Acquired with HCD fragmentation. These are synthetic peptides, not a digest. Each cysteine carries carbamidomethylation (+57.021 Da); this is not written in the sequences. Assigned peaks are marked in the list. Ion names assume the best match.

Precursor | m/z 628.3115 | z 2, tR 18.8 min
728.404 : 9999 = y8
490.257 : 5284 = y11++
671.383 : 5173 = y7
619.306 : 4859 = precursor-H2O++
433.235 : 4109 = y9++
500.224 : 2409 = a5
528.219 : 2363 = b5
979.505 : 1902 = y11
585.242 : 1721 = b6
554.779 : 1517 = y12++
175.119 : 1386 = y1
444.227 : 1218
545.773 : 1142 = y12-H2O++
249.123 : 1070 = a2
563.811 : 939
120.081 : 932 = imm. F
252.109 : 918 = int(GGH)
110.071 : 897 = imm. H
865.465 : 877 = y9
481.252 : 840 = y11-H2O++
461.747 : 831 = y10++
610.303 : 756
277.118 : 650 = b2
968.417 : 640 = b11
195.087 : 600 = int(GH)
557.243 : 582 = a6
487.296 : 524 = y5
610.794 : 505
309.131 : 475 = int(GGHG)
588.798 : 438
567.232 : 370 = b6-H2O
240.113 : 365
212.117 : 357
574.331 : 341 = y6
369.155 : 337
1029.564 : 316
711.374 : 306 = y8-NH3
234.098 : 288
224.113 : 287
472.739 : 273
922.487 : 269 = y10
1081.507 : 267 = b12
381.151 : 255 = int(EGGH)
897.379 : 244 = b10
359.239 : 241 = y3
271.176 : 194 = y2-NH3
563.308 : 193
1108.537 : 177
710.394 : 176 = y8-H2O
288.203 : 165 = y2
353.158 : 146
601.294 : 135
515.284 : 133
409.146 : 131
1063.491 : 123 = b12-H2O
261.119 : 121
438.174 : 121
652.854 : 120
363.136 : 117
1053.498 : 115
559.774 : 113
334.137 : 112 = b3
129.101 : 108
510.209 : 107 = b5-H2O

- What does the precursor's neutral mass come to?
  1254.608 Da, obtained as 2 × (m/z − 1.00728).

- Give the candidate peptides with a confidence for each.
  FEGGHGPSGAAIR (confidence 99%)

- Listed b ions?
  b2, b3, b5, b6, b10, b11 and b12.

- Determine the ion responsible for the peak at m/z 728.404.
  The ion observed at m/z 728.404 is y8. It represents the last 8 residues (GPSGAAIR), charge 1+.

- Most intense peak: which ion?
  You are looking at y8 at m/z 728.404, which corresponds to the last 8 residues (GPSGAAIR), charge 1+.